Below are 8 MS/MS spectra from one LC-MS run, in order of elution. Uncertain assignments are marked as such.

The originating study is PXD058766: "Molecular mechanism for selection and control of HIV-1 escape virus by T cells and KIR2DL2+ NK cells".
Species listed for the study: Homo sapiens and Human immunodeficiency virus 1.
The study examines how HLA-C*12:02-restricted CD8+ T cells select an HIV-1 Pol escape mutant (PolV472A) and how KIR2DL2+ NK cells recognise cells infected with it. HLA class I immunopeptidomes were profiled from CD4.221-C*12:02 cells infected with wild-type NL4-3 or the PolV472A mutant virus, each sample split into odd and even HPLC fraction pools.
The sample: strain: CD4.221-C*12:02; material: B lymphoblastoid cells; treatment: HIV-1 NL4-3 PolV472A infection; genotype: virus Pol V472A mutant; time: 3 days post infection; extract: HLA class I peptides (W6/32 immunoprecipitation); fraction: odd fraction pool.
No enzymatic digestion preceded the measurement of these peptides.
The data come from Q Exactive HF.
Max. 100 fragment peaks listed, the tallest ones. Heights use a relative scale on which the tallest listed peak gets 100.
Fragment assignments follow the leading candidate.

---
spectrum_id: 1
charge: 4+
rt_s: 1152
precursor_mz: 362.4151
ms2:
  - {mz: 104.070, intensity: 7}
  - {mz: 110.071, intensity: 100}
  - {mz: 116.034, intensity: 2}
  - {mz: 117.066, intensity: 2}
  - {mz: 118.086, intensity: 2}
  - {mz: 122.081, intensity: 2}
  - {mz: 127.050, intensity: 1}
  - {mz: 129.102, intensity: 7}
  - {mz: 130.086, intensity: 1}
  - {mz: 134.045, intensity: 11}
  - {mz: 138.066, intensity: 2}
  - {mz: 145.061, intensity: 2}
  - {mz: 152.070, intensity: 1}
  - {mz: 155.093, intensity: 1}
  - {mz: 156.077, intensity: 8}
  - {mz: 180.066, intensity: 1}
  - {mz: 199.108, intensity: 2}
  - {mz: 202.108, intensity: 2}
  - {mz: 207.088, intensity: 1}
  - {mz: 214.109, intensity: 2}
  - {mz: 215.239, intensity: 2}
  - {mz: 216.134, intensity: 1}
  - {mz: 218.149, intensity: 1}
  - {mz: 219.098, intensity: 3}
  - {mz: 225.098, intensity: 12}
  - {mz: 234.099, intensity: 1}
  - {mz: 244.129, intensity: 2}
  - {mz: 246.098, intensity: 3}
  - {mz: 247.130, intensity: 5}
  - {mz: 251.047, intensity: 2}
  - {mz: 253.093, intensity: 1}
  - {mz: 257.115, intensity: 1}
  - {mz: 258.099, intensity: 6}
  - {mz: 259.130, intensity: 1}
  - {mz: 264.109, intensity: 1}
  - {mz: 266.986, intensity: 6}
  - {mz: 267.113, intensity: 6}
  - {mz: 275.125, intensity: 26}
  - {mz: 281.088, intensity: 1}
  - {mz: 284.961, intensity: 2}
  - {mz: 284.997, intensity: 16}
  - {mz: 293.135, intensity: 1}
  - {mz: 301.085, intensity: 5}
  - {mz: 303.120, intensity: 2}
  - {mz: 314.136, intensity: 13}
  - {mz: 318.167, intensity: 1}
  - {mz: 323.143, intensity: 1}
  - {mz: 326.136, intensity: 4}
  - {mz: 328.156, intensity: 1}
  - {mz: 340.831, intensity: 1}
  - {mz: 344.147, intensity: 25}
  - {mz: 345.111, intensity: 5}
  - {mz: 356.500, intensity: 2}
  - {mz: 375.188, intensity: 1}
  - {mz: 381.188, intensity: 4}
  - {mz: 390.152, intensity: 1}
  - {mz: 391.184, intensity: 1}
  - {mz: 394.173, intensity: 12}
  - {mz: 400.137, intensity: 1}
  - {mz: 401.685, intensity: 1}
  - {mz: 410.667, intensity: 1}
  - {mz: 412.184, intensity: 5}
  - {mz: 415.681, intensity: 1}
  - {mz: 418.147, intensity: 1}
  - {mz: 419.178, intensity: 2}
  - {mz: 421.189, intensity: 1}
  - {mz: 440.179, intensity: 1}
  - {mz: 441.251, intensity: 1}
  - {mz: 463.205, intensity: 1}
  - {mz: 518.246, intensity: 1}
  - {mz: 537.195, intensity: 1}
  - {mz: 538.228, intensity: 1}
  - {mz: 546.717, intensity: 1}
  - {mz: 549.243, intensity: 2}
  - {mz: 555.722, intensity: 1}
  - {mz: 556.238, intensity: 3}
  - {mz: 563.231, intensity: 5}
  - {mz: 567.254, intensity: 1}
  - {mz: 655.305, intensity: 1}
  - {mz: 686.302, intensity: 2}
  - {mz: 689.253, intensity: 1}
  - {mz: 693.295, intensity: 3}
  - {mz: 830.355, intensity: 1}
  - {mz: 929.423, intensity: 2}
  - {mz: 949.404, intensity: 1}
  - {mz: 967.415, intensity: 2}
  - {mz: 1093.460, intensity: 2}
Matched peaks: none made
Proposed peptides: none found

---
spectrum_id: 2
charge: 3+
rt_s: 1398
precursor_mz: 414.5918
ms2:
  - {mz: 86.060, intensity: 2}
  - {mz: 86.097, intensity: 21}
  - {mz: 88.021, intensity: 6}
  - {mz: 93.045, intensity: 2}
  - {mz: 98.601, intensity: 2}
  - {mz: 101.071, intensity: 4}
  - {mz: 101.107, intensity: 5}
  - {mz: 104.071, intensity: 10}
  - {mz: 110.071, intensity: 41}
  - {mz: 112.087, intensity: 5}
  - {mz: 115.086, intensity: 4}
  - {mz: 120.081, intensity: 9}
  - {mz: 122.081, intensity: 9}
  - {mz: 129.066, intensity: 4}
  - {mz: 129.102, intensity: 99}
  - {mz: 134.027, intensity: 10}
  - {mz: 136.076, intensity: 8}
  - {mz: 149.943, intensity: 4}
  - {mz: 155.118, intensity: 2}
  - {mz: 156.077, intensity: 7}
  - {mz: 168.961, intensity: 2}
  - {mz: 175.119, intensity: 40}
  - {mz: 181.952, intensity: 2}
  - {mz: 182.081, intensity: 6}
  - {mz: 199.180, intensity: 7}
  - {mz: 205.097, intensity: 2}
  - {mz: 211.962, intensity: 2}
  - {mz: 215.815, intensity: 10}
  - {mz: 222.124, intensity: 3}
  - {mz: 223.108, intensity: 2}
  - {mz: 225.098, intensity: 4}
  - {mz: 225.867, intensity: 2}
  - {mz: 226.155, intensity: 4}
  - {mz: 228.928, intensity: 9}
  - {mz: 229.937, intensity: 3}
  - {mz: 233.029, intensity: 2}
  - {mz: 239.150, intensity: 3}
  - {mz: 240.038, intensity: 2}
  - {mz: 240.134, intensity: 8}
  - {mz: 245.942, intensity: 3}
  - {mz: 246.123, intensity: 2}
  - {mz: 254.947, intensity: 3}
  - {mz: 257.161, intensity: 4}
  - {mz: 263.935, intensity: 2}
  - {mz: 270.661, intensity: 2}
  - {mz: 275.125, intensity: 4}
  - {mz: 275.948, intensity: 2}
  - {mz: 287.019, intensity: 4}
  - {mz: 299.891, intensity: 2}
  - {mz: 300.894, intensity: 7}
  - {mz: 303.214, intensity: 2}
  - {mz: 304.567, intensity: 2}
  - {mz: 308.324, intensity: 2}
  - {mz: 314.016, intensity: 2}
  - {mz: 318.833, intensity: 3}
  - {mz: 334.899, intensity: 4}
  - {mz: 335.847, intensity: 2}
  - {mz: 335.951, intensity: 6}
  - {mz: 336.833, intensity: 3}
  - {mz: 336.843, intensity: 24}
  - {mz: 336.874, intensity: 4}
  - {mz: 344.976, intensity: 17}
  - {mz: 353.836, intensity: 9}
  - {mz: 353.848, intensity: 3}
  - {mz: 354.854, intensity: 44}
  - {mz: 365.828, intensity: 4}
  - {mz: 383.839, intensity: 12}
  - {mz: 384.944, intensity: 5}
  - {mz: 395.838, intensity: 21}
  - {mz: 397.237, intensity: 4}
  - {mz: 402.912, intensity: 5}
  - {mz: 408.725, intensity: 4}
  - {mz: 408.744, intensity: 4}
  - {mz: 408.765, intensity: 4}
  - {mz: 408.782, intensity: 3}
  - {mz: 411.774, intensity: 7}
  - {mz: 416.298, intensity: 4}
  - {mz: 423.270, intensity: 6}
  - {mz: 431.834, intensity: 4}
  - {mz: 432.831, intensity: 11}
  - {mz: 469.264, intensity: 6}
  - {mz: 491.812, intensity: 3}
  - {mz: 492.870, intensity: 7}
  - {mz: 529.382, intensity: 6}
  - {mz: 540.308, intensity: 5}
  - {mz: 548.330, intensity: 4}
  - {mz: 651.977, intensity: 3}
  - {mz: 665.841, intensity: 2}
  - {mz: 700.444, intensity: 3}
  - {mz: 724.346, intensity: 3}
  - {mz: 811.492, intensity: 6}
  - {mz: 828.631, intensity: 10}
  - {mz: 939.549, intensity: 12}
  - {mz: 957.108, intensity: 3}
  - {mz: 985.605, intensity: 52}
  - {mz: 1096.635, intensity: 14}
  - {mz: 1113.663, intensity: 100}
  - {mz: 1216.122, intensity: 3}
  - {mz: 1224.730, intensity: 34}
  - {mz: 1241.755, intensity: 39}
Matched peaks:
1113.663 y8
985.605 y7
110.071 H immonium
175.119 y1
1241.755 prec
86.097 L/I immonium
1096.635 y8-NH3
939.549 b7
120.081 b2-H2O(2+)
240.134 b2-NH3
136.076 Y immonium
411.774 y6(2+)
529.382 y4
101.107 a1
112.087 R-NH3 immonium
416.298 y3
101.071 Q immonium
257.161 b2
239.150 b2-H2O
303.214 y2
Proposed peptides:
#1 KQYHRILKR (99%)

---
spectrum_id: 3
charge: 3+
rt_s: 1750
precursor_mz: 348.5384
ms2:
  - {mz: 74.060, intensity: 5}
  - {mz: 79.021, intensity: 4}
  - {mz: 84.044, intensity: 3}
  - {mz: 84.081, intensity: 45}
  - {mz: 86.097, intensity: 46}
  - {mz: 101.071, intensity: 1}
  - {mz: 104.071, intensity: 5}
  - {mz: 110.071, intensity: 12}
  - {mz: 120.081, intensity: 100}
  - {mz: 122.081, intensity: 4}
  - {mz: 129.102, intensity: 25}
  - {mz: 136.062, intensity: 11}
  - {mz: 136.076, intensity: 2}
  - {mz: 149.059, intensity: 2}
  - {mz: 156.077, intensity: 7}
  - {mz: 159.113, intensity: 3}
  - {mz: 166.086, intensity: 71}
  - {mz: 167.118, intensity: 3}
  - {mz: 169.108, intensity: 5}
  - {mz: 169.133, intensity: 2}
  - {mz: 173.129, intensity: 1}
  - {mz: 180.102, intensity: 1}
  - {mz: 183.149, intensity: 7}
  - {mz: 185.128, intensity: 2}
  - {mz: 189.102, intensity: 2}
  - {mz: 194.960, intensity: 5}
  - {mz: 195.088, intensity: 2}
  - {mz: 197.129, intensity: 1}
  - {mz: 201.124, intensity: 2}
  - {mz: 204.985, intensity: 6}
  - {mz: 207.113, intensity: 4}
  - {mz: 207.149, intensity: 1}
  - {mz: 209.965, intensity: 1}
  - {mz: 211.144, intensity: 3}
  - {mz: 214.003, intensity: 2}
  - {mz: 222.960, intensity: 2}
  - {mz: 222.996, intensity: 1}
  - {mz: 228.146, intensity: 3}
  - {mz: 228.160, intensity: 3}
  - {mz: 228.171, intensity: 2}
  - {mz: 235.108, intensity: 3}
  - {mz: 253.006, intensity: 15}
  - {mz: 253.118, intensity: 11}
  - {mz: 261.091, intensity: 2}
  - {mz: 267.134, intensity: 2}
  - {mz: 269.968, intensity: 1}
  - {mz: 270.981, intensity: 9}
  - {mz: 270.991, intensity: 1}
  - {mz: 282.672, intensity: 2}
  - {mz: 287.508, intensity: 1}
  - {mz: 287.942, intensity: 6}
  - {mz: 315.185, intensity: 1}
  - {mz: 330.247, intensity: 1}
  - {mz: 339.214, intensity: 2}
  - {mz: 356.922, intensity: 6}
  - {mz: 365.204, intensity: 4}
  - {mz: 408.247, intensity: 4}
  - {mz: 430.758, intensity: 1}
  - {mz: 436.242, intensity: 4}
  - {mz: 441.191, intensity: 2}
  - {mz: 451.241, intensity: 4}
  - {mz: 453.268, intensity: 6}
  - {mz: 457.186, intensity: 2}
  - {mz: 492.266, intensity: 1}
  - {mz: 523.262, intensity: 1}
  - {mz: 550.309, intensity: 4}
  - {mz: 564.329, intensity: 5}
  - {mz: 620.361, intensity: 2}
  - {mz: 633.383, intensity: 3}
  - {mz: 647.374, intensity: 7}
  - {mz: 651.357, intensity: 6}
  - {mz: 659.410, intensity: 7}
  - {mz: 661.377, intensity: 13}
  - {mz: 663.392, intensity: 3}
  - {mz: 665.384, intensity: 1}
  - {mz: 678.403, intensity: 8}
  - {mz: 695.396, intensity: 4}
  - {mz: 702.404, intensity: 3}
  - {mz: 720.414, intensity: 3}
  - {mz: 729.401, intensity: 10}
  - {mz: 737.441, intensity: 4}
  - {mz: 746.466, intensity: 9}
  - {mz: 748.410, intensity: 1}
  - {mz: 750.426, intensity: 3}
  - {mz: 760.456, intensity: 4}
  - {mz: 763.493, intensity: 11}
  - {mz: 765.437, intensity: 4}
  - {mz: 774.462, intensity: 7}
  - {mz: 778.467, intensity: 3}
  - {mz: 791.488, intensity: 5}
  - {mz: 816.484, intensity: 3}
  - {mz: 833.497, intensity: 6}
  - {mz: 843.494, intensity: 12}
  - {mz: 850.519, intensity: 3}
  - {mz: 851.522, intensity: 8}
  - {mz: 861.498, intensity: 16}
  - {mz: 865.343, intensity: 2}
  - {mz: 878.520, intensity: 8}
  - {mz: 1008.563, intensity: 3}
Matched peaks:
120.081 F immonium
166.086 y1
86.097 L/I immonium
84.081 K-NH3 immonium
861.498 b8-NH3
661.377 b6-NH3
110.071 H immonium
253.118 y2
763.493 a7
678.403 b6
878.520 b8
774.462 b7-NH3
791.488 b7
451.241 KQGH internal
211.144 b2-NH3
850.519 a8
235.108 y2-H2O
84.044 Q-NH3 immonium
195.088 GH internal
201.124 IS internal
228.171 b2
173.129 IS-CO internal
101.071 Q immonium
430.758 b8-H2O(2+)
Proposed peptides:
#1 KVKQGHISF (85%)
#2 other (15%)

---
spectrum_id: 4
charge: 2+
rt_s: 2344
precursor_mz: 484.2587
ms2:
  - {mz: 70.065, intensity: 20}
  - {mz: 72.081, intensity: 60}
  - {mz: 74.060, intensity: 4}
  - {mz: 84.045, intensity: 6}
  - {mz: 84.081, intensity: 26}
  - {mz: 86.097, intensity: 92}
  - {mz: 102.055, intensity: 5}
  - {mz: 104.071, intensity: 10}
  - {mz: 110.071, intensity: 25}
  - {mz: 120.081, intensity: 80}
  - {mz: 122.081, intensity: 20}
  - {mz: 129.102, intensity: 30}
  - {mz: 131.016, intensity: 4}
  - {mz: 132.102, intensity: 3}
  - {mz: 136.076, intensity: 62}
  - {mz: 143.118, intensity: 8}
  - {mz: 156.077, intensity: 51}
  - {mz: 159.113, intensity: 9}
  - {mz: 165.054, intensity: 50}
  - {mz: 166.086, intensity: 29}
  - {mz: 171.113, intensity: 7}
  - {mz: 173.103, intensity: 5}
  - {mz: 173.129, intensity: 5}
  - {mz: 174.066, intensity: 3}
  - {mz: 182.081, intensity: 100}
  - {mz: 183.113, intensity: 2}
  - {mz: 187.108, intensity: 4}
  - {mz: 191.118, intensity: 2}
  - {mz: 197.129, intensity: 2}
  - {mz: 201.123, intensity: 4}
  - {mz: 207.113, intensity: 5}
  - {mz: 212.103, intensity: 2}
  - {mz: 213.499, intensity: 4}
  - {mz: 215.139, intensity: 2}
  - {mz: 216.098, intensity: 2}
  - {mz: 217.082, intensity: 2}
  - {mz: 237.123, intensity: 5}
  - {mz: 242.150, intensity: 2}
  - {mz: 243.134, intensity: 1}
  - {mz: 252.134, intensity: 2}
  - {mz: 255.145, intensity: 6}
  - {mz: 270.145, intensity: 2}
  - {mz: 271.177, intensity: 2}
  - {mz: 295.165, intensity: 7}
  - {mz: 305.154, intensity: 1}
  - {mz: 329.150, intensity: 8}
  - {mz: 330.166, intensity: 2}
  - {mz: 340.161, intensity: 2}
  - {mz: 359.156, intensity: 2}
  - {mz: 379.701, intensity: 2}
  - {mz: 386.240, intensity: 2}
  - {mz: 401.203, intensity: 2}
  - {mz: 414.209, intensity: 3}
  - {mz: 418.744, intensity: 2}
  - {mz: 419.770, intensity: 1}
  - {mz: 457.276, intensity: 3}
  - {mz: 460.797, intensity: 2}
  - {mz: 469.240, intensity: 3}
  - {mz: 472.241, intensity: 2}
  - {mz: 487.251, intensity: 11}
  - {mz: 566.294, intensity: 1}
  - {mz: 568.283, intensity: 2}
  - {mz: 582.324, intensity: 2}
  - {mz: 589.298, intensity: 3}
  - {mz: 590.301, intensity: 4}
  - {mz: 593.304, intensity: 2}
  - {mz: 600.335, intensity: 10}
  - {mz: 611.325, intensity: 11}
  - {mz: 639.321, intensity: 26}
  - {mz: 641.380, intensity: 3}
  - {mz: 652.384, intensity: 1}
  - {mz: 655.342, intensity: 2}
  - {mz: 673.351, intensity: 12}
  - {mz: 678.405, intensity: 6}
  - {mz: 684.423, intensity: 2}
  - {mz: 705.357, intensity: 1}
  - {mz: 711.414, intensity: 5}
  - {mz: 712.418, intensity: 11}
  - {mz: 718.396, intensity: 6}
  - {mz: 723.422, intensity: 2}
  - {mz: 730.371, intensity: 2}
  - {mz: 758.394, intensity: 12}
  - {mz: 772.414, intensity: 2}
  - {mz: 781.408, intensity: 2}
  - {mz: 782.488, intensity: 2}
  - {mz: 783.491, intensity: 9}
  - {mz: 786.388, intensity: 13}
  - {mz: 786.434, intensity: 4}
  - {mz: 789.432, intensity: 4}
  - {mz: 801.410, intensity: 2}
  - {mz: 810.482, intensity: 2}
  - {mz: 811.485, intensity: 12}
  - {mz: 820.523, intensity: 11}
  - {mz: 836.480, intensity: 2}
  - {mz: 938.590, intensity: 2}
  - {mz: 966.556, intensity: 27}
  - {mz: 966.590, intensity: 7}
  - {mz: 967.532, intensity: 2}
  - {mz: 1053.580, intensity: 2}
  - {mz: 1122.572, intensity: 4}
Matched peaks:
182.081 y1
86.097 L/I immonium
136.076 Y immonium
72.081 V immonium
84.081 K-NH3 immonium
673.351 b7
159.113 a2
295.165 y2
84.045 E-H2O immonium
102.055 E immonium
786.434 b8
187.108 b2
457.276 b5
655.342 b7-H2O
386.240 b4
359.156 AASE internal
330.166 SEL internal
271.177 KAA internal
781.408 y7
401.203 ASEL internal
Proposed peptides:
#1 SVKAASELY (75%)
#2 other (25%)

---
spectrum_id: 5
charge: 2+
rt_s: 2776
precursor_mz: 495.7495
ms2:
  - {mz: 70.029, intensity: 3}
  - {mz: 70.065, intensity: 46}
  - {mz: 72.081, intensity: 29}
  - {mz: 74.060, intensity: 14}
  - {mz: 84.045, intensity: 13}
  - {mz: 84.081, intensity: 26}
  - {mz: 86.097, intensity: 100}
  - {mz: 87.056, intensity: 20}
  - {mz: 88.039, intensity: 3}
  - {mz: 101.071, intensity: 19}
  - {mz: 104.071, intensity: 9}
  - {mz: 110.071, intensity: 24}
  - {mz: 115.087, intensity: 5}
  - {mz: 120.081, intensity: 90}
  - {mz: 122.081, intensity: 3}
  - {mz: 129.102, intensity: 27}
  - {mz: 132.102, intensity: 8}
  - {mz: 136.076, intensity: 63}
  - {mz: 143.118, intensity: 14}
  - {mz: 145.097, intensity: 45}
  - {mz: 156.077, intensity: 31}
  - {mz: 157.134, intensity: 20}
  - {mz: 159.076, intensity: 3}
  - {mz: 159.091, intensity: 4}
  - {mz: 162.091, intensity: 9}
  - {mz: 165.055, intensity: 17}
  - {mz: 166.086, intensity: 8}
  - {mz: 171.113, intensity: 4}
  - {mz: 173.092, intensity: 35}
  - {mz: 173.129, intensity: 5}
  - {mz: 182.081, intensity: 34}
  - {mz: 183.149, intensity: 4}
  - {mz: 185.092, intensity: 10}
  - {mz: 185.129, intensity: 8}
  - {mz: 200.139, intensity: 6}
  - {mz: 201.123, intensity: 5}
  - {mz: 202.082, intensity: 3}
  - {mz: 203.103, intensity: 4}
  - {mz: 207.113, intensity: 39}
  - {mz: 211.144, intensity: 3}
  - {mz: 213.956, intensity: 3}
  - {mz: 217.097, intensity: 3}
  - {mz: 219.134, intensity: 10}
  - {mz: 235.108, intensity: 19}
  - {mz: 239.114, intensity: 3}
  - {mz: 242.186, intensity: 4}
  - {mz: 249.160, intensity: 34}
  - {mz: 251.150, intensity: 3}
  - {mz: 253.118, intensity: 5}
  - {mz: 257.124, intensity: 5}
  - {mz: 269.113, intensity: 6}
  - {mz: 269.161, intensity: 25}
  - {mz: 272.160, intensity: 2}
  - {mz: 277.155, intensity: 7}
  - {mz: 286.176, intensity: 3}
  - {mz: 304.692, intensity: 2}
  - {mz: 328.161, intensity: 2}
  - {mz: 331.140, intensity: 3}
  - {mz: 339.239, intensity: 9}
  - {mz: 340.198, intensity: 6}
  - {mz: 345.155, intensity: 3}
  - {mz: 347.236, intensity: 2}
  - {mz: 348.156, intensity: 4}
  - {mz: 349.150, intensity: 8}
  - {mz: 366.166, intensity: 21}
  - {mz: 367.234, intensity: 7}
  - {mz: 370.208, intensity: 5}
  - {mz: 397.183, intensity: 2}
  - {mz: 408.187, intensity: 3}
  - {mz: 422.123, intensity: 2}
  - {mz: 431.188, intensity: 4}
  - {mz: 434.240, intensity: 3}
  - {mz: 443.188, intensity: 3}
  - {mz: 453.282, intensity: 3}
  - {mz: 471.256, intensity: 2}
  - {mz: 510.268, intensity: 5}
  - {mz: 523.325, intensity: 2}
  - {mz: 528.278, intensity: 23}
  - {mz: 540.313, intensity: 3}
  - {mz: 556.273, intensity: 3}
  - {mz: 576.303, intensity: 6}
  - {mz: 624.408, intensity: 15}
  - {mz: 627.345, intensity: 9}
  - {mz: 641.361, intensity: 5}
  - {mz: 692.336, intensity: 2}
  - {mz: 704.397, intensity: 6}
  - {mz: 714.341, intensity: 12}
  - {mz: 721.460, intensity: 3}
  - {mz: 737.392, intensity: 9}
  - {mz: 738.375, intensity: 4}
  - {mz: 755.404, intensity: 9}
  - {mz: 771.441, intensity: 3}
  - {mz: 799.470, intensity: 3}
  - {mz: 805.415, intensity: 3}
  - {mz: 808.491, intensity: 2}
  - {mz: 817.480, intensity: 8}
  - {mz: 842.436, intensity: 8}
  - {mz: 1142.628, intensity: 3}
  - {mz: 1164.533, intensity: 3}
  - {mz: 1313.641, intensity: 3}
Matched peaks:
86.097 L/I immonium
136.076 Y immonium
249.160 a2
156.077 y1
110.071 H immonium
74.060 T immonium
714.341 y7
277.155 b2
257.124 y2
239.114 y2-H2O
443.188 y4
556.273 y5
88.039 D immonium
328.161 y3
272.160 LSA internal
Proposed peptides:
#1 YLSALDATH (90%)
Likely co-fragmented peptide: TAIKPLPSY (2+, m/z 495.29): b2 173.092, y1 182.081, y2 269.113, b3 286.176, y3 366.166, y5 576.303, b6 624.408, y6 704.397, b7 721.460, b8 808.491, y7 817.480

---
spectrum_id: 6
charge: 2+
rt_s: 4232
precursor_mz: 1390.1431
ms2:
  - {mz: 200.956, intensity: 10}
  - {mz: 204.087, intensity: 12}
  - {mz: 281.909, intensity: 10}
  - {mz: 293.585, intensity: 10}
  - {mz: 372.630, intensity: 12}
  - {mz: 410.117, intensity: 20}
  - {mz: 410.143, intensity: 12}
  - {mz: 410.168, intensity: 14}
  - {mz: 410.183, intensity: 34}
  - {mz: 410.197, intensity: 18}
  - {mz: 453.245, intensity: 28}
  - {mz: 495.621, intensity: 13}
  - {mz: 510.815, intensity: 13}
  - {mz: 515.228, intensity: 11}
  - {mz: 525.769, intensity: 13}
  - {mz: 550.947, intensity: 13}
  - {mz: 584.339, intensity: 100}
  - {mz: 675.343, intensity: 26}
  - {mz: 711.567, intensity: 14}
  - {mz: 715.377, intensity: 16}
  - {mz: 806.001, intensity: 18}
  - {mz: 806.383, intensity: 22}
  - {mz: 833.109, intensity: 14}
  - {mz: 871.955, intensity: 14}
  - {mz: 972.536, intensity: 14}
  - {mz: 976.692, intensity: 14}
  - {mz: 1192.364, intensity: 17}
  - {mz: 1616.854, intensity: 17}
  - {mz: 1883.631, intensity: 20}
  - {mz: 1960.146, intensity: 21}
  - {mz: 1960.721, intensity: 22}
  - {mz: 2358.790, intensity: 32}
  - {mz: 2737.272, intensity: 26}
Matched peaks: none made
Proposed peptides: unassigned

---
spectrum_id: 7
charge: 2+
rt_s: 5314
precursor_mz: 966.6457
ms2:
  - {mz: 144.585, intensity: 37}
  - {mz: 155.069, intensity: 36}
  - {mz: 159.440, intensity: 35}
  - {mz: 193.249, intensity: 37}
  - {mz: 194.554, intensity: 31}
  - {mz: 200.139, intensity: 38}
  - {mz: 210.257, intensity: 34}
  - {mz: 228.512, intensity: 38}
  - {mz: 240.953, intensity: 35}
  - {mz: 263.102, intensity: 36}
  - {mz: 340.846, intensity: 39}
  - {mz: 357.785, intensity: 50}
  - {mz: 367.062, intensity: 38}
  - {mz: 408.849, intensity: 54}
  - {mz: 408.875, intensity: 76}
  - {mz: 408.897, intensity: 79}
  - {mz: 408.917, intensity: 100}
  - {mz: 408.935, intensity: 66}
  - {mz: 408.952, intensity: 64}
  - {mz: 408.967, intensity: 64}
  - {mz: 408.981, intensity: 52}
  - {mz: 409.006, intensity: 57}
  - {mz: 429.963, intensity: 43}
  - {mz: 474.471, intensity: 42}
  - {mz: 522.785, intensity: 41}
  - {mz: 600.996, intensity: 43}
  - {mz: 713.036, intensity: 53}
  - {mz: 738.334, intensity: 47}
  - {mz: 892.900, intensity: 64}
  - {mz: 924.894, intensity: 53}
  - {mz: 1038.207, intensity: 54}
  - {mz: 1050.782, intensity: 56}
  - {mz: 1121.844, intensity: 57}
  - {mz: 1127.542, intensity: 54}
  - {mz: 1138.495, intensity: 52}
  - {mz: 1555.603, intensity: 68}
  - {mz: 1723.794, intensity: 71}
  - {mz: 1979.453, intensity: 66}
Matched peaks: none made
Proposed peptides: none found

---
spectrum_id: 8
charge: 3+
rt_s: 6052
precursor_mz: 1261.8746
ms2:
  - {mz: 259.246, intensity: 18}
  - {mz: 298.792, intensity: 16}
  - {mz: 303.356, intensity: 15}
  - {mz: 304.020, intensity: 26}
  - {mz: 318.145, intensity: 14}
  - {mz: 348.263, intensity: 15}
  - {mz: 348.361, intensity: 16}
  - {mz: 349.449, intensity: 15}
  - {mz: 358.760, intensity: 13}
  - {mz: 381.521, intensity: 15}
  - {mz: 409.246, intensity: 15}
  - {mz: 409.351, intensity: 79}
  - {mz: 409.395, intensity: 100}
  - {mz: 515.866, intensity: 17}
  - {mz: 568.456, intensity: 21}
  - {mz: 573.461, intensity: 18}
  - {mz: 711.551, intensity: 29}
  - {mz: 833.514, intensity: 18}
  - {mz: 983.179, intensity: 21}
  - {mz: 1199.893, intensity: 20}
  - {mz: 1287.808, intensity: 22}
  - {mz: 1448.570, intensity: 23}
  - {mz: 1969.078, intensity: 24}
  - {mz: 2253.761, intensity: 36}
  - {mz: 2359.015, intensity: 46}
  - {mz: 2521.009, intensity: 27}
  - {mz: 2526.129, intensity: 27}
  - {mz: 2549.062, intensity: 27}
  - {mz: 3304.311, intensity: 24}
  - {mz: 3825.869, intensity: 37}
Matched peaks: none made
Proposed peptides: unidentified